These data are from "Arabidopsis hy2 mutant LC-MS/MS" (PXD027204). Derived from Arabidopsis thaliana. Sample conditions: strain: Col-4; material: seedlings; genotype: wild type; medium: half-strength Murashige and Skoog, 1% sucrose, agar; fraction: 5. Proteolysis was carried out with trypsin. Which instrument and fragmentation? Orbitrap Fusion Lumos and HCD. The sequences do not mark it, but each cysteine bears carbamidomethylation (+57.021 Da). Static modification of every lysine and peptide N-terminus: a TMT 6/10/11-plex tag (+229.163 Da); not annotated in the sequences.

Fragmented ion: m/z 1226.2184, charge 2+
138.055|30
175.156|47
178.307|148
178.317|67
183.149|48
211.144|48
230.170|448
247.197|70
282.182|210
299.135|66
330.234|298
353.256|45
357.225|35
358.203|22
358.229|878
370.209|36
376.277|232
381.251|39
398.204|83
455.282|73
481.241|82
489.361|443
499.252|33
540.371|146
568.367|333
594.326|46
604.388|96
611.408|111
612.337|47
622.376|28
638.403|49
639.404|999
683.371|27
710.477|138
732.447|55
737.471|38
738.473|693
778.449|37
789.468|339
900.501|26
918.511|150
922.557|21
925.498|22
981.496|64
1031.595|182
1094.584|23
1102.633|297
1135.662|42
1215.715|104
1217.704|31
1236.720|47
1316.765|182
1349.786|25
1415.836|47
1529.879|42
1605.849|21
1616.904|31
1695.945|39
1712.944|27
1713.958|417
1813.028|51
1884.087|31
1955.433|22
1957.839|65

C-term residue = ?
K, lysine.

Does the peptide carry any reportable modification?
No, none.

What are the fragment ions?
376.28  y_1 +K
489.36  y_2 +L
604.39  y_3 +D
732.45  y_4 +Q
789.47  y_5 +G
918.51  y_6 +E
1031.60  y_7 +L
1102.63  y_8 +A
1215.72  y_9 +I
1316.77  y_10 +T
1415.84  y_11 +V
1529.88  y_12 +N
1616.90  y_13 +S
1713.96  y_14 +P
1813.03  y_15 +V
358.23  b_1 +Q
455.28  b_2 +P
568.37  b_3 +I
639.40  b_4 +A
738.47  b_5 +V
922.56  b_7 +PS
1135.66  b_9 +NV
1236.72  b_10 +T
900.50  y_6-H2O
1695.95  y_14-H2O
622.38  b_4-NH3
330.23  a_1
540.37  a_3
611.41  a_4
710.48  a_5
1217.70  precursor-NH3++
183.15  int PI-CO
211.14  int PI
282.18  int PIA
299.14  int PSN
381.25  int PIAV
398.20  int VPSN
499.25  int PSNVT
612.34  int PSNVTI
230.17  intact tag

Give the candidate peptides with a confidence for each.
QPIAVPSNVTIALEGQDLK (0.99)